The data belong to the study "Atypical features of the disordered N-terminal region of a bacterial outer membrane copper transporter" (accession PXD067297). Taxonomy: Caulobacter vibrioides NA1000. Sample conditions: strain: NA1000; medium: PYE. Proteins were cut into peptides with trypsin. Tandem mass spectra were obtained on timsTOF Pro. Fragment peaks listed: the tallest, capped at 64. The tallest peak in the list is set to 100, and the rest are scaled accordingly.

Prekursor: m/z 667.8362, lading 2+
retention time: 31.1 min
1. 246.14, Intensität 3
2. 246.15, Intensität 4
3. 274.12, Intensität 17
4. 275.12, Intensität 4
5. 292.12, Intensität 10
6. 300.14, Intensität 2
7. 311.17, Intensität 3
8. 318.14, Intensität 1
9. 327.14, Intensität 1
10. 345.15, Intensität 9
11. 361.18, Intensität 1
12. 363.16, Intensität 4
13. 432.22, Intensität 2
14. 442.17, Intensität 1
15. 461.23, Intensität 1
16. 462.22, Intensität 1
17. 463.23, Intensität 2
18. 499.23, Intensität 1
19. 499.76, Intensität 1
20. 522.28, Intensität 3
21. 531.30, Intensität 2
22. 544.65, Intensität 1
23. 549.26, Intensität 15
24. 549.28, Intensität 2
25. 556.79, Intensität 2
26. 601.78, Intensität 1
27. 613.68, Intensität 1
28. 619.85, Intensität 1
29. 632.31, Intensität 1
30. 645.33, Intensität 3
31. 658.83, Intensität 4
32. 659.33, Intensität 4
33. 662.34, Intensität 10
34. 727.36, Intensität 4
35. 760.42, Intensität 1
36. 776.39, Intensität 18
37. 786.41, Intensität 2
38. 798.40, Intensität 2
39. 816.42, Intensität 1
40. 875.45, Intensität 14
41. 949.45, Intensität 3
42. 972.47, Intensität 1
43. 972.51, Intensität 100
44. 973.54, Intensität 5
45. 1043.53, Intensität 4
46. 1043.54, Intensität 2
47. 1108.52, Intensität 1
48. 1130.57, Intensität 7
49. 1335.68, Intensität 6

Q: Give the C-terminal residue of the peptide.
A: R, that is, arginine.

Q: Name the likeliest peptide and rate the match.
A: GFSAPVNLSTDAR (0.99)

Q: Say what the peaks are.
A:
* 972.51 = y9
* 776.39 = y7
* 274.12 = b3-H2O
* 549.26 = y5
* 875.45 = y8
* 662.34 = y6
* 292.12 = b3
* 345.15 = b4-H2O
* 1130.57 = y11
* 659.33 = parent-NH3²⁺
* 658.83 = parent-H2O²⁺
* 246.15 = y2
* 363.16 = b4
* 311.17 = internal PVN
* 522.28 = y10²⁺
* 645.33 = y6-NH3
* 1043.54 = y10
* 556.79 = y11-H2O²⁺
* 786.41 = b8
* 462.22 = y4
* 361.18 = y3

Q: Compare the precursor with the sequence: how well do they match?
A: The calculated value is m/z 667.8386, and the resulting error is -3.6 ppm.